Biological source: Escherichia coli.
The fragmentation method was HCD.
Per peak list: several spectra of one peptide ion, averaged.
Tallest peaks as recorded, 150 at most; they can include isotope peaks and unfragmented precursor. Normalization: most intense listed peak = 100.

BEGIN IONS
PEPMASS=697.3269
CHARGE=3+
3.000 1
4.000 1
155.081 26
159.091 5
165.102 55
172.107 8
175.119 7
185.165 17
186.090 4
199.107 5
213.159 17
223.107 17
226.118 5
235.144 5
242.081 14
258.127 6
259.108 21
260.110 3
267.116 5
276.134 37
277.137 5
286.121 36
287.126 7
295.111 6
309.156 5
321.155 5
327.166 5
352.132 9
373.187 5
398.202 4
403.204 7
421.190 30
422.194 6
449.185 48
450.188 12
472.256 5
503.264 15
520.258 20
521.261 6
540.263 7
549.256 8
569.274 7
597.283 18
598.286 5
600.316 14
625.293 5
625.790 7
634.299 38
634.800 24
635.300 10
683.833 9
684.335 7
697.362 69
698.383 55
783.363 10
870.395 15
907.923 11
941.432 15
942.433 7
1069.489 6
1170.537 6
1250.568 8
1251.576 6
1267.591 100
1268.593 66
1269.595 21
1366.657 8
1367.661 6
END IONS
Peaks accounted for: 175.119 is y1 +R | 403.204 is y3 +NN | 540.263 is y4 +H | 597.283 is y5 +G | 783.363 is y6 +W | 870.395 is y7 +S | 941.432 is y8 +A | 1069.489 is y9 +Q | 1170.537 is y10 +T | 1267.591 is y11 +P | 634.299 is y11^2 | 1366.657 is y12 +V | 683.833 is y12^2 | 907.923 is y16^2 | 276.134 is b2 +FQ | 373.187 is b3 +P | 1250.568 is y11-NH3 | 625.293 is y11-H2O^2 | 625.790 is y11-NH3^2 | 258.127 is b2-H2O | 259.108 is b2-NH3 | 155.081 is int(PG) | 199.107 is int(PT) | 226.118 is int(QP) | 267.116 is int(MY-CO) | 286.121 is int(PGM) | 295.111 is int(MY) | 309.156 is int(PTQ-H2O) | 327.166 is int(PTQ) | 352.132 is int(GMY) | 398.202 is int(PTQA) | 449.185 is int(PGMY) | 159.091 is imm(W) | 260.110 is b2-NH3 13C | 277.137 is b2 13C | 287.126 is int(PGM) 13C | 450.188 is int(PGMY) 13C | 598.286 is y5 13C | 634.800 is y11^2 13C | 635.300 is y11^2 13C2 | 684.335 is y12^2 13C | 942.433 is y8 13C | 1251.576 is y11-NH3 13C | 1268.593 is y11 13C | 1269.595 is y11 13C2 | 1367.661 is y12 13C
Assignment: FQPGMYVPTQASWGHNNR - near certain, 99%
Modified residues: none
Calculated mass: 2088.9588 Da
Explained intensity: 65%
Bonds covered: 13 of 17